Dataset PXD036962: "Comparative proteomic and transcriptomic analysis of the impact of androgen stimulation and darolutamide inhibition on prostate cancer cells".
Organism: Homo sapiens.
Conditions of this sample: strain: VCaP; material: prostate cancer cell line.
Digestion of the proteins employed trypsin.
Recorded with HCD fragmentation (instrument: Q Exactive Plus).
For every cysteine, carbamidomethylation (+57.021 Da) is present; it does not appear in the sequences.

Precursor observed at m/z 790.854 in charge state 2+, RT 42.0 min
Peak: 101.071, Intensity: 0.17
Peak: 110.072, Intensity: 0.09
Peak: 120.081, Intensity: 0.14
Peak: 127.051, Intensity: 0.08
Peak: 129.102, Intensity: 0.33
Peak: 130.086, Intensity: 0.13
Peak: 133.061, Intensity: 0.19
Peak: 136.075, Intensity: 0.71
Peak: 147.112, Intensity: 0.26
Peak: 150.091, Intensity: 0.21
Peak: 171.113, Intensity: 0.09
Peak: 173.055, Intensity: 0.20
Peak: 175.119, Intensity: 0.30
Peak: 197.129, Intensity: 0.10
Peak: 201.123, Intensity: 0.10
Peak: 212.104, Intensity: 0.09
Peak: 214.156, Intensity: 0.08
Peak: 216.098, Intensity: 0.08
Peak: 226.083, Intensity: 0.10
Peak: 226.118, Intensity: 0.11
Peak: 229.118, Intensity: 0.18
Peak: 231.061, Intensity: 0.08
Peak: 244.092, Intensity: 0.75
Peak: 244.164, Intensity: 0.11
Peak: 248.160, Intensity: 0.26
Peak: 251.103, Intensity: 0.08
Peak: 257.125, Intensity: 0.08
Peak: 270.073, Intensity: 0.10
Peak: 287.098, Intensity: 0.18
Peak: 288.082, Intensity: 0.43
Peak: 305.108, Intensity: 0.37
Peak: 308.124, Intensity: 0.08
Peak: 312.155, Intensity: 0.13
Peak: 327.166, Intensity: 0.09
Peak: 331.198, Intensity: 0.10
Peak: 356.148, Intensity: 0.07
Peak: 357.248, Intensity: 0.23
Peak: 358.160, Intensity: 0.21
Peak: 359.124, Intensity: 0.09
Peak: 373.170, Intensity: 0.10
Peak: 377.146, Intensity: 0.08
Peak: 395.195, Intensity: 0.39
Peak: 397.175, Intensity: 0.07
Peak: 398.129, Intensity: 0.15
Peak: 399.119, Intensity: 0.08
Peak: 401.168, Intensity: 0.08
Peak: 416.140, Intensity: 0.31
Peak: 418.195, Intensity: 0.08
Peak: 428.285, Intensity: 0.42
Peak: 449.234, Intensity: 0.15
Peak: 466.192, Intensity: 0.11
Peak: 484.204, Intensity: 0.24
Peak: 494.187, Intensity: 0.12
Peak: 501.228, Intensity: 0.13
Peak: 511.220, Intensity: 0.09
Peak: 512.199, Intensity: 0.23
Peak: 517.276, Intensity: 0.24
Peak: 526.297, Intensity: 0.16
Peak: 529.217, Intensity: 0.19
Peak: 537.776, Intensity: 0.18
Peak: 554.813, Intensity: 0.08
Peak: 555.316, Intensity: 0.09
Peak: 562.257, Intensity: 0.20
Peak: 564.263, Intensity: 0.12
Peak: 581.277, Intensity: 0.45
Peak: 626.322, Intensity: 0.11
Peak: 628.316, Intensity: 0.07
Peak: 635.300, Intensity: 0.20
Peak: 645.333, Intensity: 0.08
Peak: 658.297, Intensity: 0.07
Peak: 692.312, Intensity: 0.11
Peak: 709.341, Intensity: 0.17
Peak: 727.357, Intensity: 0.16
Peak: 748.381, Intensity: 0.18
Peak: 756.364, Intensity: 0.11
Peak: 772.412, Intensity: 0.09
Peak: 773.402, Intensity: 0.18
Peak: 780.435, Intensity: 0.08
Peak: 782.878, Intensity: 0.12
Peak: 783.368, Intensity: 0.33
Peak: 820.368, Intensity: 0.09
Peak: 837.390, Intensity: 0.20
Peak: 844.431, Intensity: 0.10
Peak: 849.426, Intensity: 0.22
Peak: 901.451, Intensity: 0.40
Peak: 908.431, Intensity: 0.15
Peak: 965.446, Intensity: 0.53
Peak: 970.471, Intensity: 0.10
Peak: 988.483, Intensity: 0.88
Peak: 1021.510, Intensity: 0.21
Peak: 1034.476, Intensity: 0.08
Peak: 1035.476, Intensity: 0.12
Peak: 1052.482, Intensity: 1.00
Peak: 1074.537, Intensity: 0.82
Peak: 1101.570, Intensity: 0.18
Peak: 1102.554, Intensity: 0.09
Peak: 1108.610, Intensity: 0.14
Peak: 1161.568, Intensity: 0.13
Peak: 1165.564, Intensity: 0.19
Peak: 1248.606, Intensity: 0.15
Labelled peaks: 101.071: imm. Q; 129.102: y1-H2O; 130.086: y1-NH3; 147.112: y1; 173.055: b2; 216.098: internal-SGA; 248.160: y2; 257.125: internal-GAQ; 270.073: b3-H2O; 288.082: b3; 331.198: y3-CH4SO; 395.195: y3; 398.129: b4-H2O; 416.140: b4; 512.199: b5-NH3; 517.276: y4-CH4SO; 581.277: y4; 645.333: y5-CH4SO; 692.312: y5-NH3; 820.368: y6-NH3; 837.390: y6; 844.431: y7-CH4SO; 901.451: y8-CH4SO; 908.431: y7; 965.446: y8; 988.483: y9-CH4SO; 1034.476: y9-H2O; 1052.482: y9; 1101.570: y10-CH4SO; 1165.564: y10
Matches:
  GDDQLSGAQQWM(ox)TK | 99%
Chemical formula: C65H101N19O25S
Monoisotopic mass: 1579.6937 Da
Share of listed intensity explained: 40%
Backbone bonds with an ion: 11 of 13
Protein match: Proline-rich protein PRCC (PRCC, Q92733)
Position in protein: 415-428
Order not shown by the fragments: G1-D2
Likely interfering peptide: IGYSSPQTLADQSSK, charge 2, m/z 791.39; its peaks: 171.113: b2; 449.234: y4; 564.263: y5; 635.300: y6; 748.381: y7; 849.426: y8; 1074.537: y10; 1161.568: y11; 1248.606: y12